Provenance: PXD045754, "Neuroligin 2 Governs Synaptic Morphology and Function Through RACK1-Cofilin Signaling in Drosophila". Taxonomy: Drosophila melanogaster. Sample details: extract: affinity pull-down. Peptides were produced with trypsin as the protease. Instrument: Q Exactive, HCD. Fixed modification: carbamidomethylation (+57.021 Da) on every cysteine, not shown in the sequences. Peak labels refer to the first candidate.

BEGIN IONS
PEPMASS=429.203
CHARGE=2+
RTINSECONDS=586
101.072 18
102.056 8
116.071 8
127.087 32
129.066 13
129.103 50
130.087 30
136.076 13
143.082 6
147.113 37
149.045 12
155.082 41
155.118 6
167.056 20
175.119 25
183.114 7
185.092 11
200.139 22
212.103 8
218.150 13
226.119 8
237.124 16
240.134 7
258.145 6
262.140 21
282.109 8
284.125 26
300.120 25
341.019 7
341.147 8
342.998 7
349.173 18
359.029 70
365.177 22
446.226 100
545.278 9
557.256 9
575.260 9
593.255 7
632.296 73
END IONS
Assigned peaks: 147.113 -> y1, 262.140 -> y2, 349.173 -> y3, 446.226 -> y4, 632.296 -> y6, 365.177 -> y7 2+, 129.066 -> b2, 226.119 -> b3, 129.103 -> y1-H2O, 130.087 -> y1-NH3, 557.256 -> y5-H2O, 101.072 -> a2, 127.087 -> internal GP-CO, 155.082 -> internal GP, 185.092 -> internal PS, 212.103 -> internal GPG, 282.109 -> internal PSD-H2O, 284.125 -> internal PGE, 300.120 -> internal PSD, 341.147 -> internal GPGE, 102.056 -> E immonium
Sequence: AGPGEPSDK (confident, 99%)
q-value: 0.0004